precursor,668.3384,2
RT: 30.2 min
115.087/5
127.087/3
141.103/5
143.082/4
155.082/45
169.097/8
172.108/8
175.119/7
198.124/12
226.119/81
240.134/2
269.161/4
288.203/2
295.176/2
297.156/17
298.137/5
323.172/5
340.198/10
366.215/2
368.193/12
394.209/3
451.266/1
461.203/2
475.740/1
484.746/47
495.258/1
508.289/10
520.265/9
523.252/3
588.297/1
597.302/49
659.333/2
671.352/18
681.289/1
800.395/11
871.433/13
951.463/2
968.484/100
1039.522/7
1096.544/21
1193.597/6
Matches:
  AAPGAPAEYGYIR: 99%
Modified residues: none; Molecular formula: C61H90N16O18; Share of listed intensity explained: 95%; Observed mass: 1334.662 Da
Peak annotations: y8+ at 968.484, int(APG) at 226.119, y11++ at 597.302, y8++ at 484.746, int(PG) at 155.082, y10+ at 1096.544, y5+ at 671.352, b4+ at 297.156, y7+ at 871.433, b5+ at 368.193, y6+ at 800.395, y4+ at 508.289, a5+ at 340.198, y9++ at 520.265, int(AP) at 169.097, y9+ at 1039.522, y1+ at 175.119, y11+ at 1193.597, a2+ at 115.087, int(PGAP) at 323.172, int(AP-CO) at 141.103, a4+ at 269.161, b2+ at 143.082, int(PGAPAE) at 523.252, int(PG-CO) at 127.087, int(PGAPA) at 394.209, y8-NH3+ at 951.463, y2+ at 288.203, int(PAEY) at 461.203, b3+ at 240.134, precursor-H2O++ at 659.333, y3+ at 451.266, y8-H2O++ at 475.740, int(PAEYGY) at 681.289, y11-H2O++ at 588.297

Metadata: Conditions of this sample: run type: standard. Fragmentation type: HCD. Sample: chemically synthesised peptides.